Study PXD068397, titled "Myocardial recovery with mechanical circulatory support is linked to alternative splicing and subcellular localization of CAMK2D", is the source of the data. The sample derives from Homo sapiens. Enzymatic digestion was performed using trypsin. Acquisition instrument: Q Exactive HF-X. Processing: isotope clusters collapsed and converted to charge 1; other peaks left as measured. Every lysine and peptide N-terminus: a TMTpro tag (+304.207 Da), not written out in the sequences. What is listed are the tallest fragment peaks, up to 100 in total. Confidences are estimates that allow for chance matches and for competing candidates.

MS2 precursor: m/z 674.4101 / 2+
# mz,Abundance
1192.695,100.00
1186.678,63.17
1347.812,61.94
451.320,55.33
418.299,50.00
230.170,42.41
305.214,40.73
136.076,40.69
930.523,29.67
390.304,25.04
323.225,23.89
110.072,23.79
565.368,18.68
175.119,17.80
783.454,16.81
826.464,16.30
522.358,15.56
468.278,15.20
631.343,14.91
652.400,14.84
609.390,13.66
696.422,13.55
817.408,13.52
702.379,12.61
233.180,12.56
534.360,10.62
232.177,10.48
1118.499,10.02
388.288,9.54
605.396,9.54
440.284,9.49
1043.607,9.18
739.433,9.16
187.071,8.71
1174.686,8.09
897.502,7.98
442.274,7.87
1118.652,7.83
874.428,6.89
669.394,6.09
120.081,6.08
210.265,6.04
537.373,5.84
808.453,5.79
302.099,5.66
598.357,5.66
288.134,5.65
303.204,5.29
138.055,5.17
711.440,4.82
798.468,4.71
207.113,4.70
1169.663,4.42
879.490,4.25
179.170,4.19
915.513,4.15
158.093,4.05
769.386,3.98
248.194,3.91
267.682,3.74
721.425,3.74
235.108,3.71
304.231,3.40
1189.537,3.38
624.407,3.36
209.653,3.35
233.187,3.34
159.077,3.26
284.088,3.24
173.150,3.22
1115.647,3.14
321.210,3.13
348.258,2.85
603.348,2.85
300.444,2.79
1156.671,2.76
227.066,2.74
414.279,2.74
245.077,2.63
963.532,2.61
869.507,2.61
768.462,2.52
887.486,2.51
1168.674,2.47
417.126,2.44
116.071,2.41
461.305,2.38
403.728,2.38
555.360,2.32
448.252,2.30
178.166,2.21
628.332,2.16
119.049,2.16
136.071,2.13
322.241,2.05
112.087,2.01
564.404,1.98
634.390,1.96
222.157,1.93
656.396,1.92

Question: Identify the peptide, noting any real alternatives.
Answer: LFSSSAK
Confidence: 99%

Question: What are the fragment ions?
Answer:
- imm F, 120.081
- whole tag, 305.214
- a1, 390.304
- b1, 418.299
- y1, 451.320
- y2, 522.358
- a2, 537.373
- b2, 565.368
- y3, 609.390
- a3, 624.407
- b3-H2O, 634.390
- b3, 652.400
- y4, 696.422
- a4, 711.440
- b4-H2O, 721.425
- b4, 739.433
- y5, 783.454
- a5, 798.468
- b5-H2O, 808.453
- b5, 826.464
- a6, 869.507
- b6-H2O, 879.490
- b6, 897.502
- y6, 930.523
- p, 1347.812

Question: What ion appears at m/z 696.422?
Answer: The peak at m/z 696.422 is the ion y4, which here means the last 4 residues (SSAK), charge 1+.

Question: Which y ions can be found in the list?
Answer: y1, y2, y3, y4, y5 and y6.

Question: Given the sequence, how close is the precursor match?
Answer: Taking 674.4100 as the calculated m/z, the error equals +0.1 ppm.